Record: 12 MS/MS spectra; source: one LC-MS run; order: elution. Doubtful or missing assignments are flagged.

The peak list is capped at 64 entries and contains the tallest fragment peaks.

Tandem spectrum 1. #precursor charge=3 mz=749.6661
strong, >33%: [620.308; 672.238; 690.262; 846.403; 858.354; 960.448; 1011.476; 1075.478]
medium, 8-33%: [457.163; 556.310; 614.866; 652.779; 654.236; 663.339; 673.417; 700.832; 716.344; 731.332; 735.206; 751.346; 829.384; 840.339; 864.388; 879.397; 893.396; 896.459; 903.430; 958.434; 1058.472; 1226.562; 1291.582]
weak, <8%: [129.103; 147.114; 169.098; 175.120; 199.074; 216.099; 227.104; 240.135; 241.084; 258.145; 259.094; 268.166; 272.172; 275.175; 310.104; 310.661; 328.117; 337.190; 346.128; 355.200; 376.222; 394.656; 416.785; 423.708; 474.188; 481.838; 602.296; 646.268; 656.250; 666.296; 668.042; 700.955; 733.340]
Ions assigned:
- y1, 147.11
- y2, 275.18
- y3, 376.22
- y5, 620.31
- y5++, 310.66
- y7, 846.40
- y7++, 423.71
- y8, 903.43
- y9, 960.45
- y10, 1075.48
- b2, 216.10
- b4, 474.19
- b6, 690.26
- b8, 858.35
- y1-H2O, 129.10
- y2-NH3, 258.15
- y5-CH4SO, 556.31
- y5-H2O, 602.30
- y7-NH3, 829.38
- y9-CH4SO, 896.46
- y10-CH4SO, 1011.48
- b2-NH3, 199.07
- b3-NH3, 328.12
- b4-NH3, 457.16
- b8-H2O, 840.34
- internal PA, 169.10
- internal EP, 227.10
- internal EE-H2O, 241.08
- internal EE, 259.09
- internal PAV, 268.17
- internal SEE, 346.13
- internal PAVS, 355.20
Ranking:
1) QSEESEPAVSQN(+0.98)GGPEPM(+15.99)TQK (prob. 0.90)
Modified residues: deamidation on N12 and oxidation on M18; Monoisotopic mass: 2245.9645 Da; Cleavages seen: 12 of 20; Source protein: Putative transmembrane protein (BN1205_014440, A0A0F7UMW9); Neutral mass: 2245.976 Da

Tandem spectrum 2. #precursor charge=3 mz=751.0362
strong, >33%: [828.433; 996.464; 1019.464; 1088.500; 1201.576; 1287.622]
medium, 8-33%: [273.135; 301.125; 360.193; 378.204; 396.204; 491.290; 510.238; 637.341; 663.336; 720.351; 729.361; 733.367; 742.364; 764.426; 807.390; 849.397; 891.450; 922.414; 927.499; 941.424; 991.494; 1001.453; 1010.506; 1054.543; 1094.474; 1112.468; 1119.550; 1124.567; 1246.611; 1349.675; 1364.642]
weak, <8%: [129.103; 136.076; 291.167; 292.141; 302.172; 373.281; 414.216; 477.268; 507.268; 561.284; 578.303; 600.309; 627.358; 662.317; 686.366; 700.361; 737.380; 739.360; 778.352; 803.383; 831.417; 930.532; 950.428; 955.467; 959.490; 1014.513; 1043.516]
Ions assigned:
- y8, 807.39
- y9, 922.41
- y10, 1019.46
- y10++, 510.24
- b6, 729.36
- b7, 828.43
- b8, 991.49
- b9, 1119.55
- y1-H2O, 129.10
- y3-NH3, 302.17
- y10-H2O, 1001.45
- b7-CH4SO, 764.43
- b8-CH4SO, 927.50
- b13-H2O++, 742.36
- immonium Y, 136.08
Ranking:
1) KPM(+15.99)NELVYQLPN(+0.98)GNSTETAK (prob. 0.85)
Modified residues: oxidation on M3 and deamidation on N12; Monoisotopic mass: 2250.0838 Da; Cleavages seen: 7 of 19; Source protein: Uncharacterized protein (BN1205_099220, B6K993); Neutral mass: 2250.087 Da

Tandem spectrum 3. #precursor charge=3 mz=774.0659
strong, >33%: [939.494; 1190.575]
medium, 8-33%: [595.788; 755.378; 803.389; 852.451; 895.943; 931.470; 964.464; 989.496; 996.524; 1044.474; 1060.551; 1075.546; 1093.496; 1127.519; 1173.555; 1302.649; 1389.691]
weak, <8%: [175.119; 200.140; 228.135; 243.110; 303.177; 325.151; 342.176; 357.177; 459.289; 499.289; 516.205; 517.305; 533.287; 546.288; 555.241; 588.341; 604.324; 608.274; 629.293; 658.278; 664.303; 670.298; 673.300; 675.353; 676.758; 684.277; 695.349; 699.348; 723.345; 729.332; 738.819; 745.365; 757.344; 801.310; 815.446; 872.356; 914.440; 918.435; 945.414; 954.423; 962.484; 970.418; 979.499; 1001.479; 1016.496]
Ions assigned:
- y4, 517.31
- y5, 588.34
- y8, 989.50
- y9, 1060.55
- y11, 1302.65
- y12, 1389.69
- y12++, 695.35
- y14++, 803.39
- b3, 342.18
- y18-H2O++, 979.50
- b3-NH3, 325.15
Ranking:
1) VNQIGTVSESIEAC(+57.02)QLAQKNK selected as M+3 (prob. 0.60)
2) VN(+0.98)QIGTVSESIEAC(+57.02)QLAQKNK selected as M+2 (prob. 0.20)
A deamidated peptide is hard to tell from a heavier isotope of the unmodified one.
Source protein: Enolase 2 (ENO2, Q9BPL7); Neutral mass: 2319.176 Da (M+3 peak)

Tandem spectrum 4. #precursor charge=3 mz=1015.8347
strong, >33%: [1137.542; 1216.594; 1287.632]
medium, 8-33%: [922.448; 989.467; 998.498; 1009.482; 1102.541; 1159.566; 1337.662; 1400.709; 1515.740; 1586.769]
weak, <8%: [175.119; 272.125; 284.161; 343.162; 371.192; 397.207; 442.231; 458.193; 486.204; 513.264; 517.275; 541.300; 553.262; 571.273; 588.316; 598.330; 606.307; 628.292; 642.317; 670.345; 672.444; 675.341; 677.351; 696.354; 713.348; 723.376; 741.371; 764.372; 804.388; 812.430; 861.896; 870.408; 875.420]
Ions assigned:
- y6, 606.31
- y7, 677.35
- y8, 764.37
- y10, 922.45
- y11, 1009.48
- y13, 1137.54
- y15, 1337.66
- y19++, 870.41
- y19-NH3++, 861.90
- b3-H2O, 284.16
- b6-H2O, 598.33
- b12-NH3, 1159.57
- b13-NH3, 1287.63
Ranking:
1) STLLNSLTATSSQPSAM(+15.99)TVGASGTSAGTDSVK selected as M+2 (prob. 0.85)
Modified residues: oxidation on M17; Monoisotopic mass: 3042.4663 Da; Cleavages seen: 8 of 31; Source protein: GTP-binding protein, putative (BN1205_022290, B9PGB4); Neutral mass: 3044.482 Da (M+2 peak)

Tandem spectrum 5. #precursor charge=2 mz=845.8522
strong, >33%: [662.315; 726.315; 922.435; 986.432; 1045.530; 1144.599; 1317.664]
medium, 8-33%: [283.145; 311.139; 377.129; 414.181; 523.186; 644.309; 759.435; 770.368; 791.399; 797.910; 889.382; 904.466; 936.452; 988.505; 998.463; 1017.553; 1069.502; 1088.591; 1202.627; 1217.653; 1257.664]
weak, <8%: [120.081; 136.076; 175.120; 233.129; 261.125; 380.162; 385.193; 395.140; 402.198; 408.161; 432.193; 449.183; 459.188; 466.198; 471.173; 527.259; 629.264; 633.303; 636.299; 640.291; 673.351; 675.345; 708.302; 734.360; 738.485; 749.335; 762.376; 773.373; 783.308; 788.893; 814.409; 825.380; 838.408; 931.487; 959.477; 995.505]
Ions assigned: -
Ranking: unassigned
Neutral mass: 1689.690 Da

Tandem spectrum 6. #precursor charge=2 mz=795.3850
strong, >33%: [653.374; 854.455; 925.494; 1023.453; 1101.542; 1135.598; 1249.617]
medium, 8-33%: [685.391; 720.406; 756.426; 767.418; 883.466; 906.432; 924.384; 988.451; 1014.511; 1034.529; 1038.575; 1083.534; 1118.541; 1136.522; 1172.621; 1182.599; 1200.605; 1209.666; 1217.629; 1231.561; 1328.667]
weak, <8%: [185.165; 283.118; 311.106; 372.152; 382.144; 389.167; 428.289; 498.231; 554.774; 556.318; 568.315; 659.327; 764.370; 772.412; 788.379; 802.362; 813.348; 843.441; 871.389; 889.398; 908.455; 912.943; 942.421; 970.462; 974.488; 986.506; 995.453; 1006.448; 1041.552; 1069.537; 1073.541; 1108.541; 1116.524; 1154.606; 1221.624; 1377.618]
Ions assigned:
- y12, 1377.62
- b6, 720.41
- b7, 883.47
- b8, 1014.51
- b9, 1101.54
- b10, 1200.61
- b11, 1328.67
- y4-H2O, 372.15
- b9-H2O, 1083.53
- b10-H2O, 1182.60
- a2, 185.17
- a9, 1073.54
- a10, 1172.62
- internal YMS, 382.14
Ranking:
1) LVELAH(+57.02)YMSVQDGA (prob. 0.70)
Neutral mass: 1588.755 Da

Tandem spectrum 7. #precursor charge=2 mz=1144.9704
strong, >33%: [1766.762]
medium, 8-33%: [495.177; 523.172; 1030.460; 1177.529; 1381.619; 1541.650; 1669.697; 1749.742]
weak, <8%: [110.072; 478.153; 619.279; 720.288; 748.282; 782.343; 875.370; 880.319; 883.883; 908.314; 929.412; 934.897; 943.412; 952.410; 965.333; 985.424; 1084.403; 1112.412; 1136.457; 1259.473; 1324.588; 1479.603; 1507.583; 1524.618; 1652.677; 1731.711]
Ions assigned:
- y5, 619.28
- y6, 782.34
- y7, 929.41
- y8, 1030.46
- y9, 1177.53
- y10, 1324.59
- y11, 1381.62
- y12, 1541.65
- y13, 1669.70
- y14, 1766.76
- y14++, 883.88
- y15++, 952.41
- b4, 523.17
- b6, 748.28
- b7, 908.31
- b8, 965.33
- b9, 1112.41
- b10, 1259.47
- b12, 1507.58
- y12-NH3, 1524.62
- y13-NH3, 1652.68
- y14-NH3, 1749.74
- y14-NH3++, 875.37
- y15-H2O++, 943.41
- a4, 495.18
- a6, 720.29
- a7, 880.32
- a9, 1084.40
- a12, 1479.60
- precursor-NH3++, 1136.46
- immonium H, 110.07
Ranking:
1) C(+57.02)N(-17.03)QHPQC(+57.02)GFFTFYSNENR (prob. 0.50)
2) C(+57.02)NQ(-17.03)HPQC(+57.02)GFFTFYSNENR (prob. 0.25)
Positional isomers that this scan does not fully resolve.
Neutral mass: 2287.926 Da

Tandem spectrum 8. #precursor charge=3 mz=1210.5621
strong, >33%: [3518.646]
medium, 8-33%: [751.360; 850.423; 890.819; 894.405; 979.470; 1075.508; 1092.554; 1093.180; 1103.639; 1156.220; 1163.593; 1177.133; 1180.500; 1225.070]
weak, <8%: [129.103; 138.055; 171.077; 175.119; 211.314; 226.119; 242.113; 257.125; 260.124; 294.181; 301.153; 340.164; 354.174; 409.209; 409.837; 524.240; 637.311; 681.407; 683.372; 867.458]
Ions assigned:
- y2, 294.18
- y3, 409.21
- y4, 524.24
- y6, 751.36
- y7, 850.42
- y8, 979.47
- y9, 1092.55
- y10, 1163.59
- b3, 260.12
- y1-H2O, 129.10
- b2-H2O, 171.08
- b3-H2O, 242.11
- internal AAGG, 257.13
Ranking:
1) STAAGGGGAMDFGVGEDGKPATAAEEEAIEVNLDDFK selected as M+3 (prob. 0.90)
Modified residues: none; Monoisotopic mass: 3625.6366 Da; Cleavages seen: 9 of 36; Source protein: EGF family domain-containing protein (BN1205_013540, A0A125YRE7); Neutral mass: 3628.664 Da (M+3 peak)

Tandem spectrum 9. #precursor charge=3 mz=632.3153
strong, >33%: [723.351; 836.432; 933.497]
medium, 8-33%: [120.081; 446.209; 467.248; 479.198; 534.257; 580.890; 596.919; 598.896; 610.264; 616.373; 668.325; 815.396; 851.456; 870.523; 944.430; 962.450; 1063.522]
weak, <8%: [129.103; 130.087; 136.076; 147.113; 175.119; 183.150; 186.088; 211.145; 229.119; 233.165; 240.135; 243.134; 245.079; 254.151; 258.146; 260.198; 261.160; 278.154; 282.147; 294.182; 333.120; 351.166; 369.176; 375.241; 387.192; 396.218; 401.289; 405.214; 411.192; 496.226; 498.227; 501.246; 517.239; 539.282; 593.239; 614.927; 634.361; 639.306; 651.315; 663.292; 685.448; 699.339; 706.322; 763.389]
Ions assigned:
- y1, 147.11
- y2, 278.15
- y3, 496.23
- y4, 610.26
- y5, 723.35
- y6, 836.43
- y7, 933.50
- y7++, 467.25
- b8, 962.45
- y1-H2O, 129.10
- y1-NH3, 130.09
- y3-NH3, 479.20
- y4-NH3, 593.24
- y5-NH3, 706.32
- b3-H2O, 282.15
- b4-H2O, 411.19
- b5-H2O, 539.28
- b6-H2O, 668.33
- b7-H2O, 815.40
- b8-H2O, 944.43
- internal PL-CO, 183.15
- internal PL, 211.15
- internal VE, 229.12
- internal EK-H2O, 240.14
- internal EK, 258.15
- internal NW(+31.99), 333.12
- internal KEF, 405.21
- internal EKEF, 534.26
- immonium F, 120.08
Ranking:
1) EAVEKEFEPLLNW(+31.99)MK (prob. 0.90)
Modified residues: dioxidation on W13; Monoisotopic mass: 1893.9183 Da; Cleavages seen: 7 of 14; Source protein: Endoplasmin (HSP90B1, P14625); Neutral mass: 1893.924 Da

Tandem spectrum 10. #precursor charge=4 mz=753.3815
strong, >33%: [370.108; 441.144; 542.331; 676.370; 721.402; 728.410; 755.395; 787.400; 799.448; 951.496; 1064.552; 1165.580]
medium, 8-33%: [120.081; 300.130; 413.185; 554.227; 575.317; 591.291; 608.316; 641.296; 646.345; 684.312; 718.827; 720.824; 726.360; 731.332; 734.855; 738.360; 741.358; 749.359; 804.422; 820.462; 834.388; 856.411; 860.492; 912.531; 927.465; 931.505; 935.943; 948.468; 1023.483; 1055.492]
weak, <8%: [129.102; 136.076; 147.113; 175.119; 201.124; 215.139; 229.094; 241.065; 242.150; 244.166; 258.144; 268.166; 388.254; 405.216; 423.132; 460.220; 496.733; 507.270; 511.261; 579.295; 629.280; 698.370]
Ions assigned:
- y1, 147.11
- y3, 388.25
- y5, 542.33
- y6, 728.41
- y7, 799.45
- y8, 912.53
- b2, 229.09
- b3, 300.13
- y1-H2O, 129.10
- y2-NH3, 258.14
- immonium F, 120.08
Ranking:
1) NNAIVGNIGHFDNEVDM(+15.99)AGLLAWPGIQK selected as M+1 (prob. 0.80)
Neutral mass: 3009.497 Da (M+1 peak)

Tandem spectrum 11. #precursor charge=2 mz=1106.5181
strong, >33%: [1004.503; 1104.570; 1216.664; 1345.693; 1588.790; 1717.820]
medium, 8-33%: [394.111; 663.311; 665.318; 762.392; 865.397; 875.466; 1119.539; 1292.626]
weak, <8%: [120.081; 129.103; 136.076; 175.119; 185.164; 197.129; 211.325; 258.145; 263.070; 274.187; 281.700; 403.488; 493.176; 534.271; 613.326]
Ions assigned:
- y1, 175.12
- y2, 274.19
- y4, 534.27
- y5, 663.31
- y6, 762.39
- y7, 875.47
- y8, 1004.50
- y10, 1216.66
- y11, 1345.69
- y13, 1588.79
- y14, 1717.82
- b2, 263.07
- b3, 394.11
- b4, 493.18
Ranking:
1) M(+15.99)DMVEDQELVELVEMEVR selected as M+2 (prob. 0.95)
2) MDM(+15.99)VEDQELVELVEMEVR selected as M+2 (prob. 0.05)
Positional isomers that this scan does not fully resolve.
Modified residues: oxidation on M1; Monoisotopic mass: 2208.9953 Da; Cleavages seen: 13 of 17; Source protein: Elongation factor Tu (BN1205_072470, B9PLT1); Neutral mass: 2211.022 Da (M+2 peak)

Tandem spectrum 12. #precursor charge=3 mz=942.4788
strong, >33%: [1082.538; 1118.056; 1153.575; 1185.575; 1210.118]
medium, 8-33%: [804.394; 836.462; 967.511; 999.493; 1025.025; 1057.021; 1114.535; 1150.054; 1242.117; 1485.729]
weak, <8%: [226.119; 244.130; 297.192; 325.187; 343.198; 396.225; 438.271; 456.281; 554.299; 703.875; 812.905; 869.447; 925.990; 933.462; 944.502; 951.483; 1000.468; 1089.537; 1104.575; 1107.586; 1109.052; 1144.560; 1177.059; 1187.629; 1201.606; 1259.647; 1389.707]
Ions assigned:
- y7, 836.46
- y8, 951.48
- y9, 1107.59
- y9++, 554.30
- y12++, 703.88
- y13++, 812.91
- y14++, 869.45
- y15++, 925.99
- y16++, 999.49
- y17++, 1057.02
- y18++, 1114.54
- y19++, 1150.05
- y20++, 1185.58
- y21++, 1242.12
- b3, 244.13
- b4, 343.20
- b5, 456.28
- b12, 1201.61
- y12-NH3, 1389.71
- y13-NH3++, 804.39
- y16-CH4SO++, 967.51
- y17-CH4SO++, 1025.03
- y18-CH4SO++, 1082.54
- y19-CH4SO++, 1118.06
- y20-CH4SO++, 1153.58
- y20-NH3++, 1177.06
- y21-CH4SO++, 1210.12
- b3-H2O, 226.12
- b4-H2O, 325.19
- b5-H2O, 438.27
Ranking:
1) AATVIAADDM(+15.99)LLW(+31.99)ALDRDSFTNIVR (prob. 0.90)
Modified residues: oxidation on M10 and dioxidation on W13; Monoisotopic mass: 2824.4065 Da; Cleavages seen: 14 of 24; Source protein: cAMP-dependent protein kinase regulatory subunit (BN1205_089740, A0A0F7UTU3); Neutral mass: 2824.415 Da

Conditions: Organisms in this study: Homo sapiens and Toxoplasma gondii RH. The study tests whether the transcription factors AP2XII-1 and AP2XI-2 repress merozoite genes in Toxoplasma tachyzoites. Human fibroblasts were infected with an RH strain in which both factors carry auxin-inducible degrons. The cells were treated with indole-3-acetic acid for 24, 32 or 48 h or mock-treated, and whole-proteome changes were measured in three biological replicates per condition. Recorded for this sample: strain: RH AP2XII-1 mAID / AP2XI-2 mAID; material: infected human foreskin fibroblast cells; genotype: AP2XII-1 and AP2XI-2 conditional double knockdown (auxin-inducible degron); treatment: indole-3-acetic acid (AP2 depletion); time: 48 h; medium: DMEM with 10% fetal bovine serum. Proteolysis was carried out with trypsin. For these measurements the instrument was Q Exactive HF.